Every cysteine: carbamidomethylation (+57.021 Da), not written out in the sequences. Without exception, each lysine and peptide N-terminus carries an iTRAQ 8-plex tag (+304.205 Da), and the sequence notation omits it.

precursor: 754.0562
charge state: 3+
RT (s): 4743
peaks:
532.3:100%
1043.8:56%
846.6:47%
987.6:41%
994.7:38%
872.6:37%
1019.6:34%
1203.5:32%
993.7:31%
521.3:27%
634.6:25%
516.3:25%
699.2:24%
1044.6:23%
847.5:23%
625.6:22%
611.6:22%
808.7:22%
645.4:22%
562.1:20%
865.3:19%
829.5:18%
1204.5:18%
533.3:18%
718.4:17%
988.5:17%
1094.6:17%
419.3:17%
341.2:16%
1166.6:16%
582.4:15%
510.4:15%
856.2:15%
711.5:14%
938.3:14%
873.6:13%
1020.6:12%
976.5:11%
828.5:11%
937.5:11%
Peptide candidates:
* NIPQDFFTFNSEEIVR 99%
Monoisotopic mass: 2259.1479 Da
Mass error: -0.5 ppm
Explained intensity: 62%
Backbone bonds with an ion: 11 of 15
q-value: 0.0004
Protein match: Ectonucleotide pyrophosphatase/phosphodiesterase family member 3 (Enpp3, P97675)
Observed mass: 2259.147 Da
Order not fixed by the main ion series: P3-D5, N10-S11, I14-V15
What each peak is:
  516.3 y4+
  645.4 y5+
  846.6 y7+
  1094.6 y9+
  865.3 y14++
  419.3 b1+
  532.3 b2+
  872.6 b5+
  1019.6 b6+
  1166.6 b7+
  634.6 b8++
  808.7 b11++
  937.5 b13++
  1043.8 b15++
  828.5 y7-H2O+
  829.5 y7-NH3+
  976.5 y8-NH3+
  625.6 b8-H2O++
  993.7 y8+ or b14++
  533.3 b2+ M+1
  847.5 y7+ M+1
  873.6 b5+ M+1
  1020.6 b6+ M+1

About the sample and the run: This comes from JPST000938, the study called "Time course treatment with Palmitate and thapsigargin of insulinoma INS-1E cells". The sample comes from Rattus rattus. Conditions of this sample: material: INS-1E insulinoma cells; strain: INS-1E. Protein digestion was performed with trypsin. Fragmentation was carried out by CID, with LTQ Orbitrap Velos as the instrument. Fragments were measured at unit resolution, so match them within 0.5 m/z.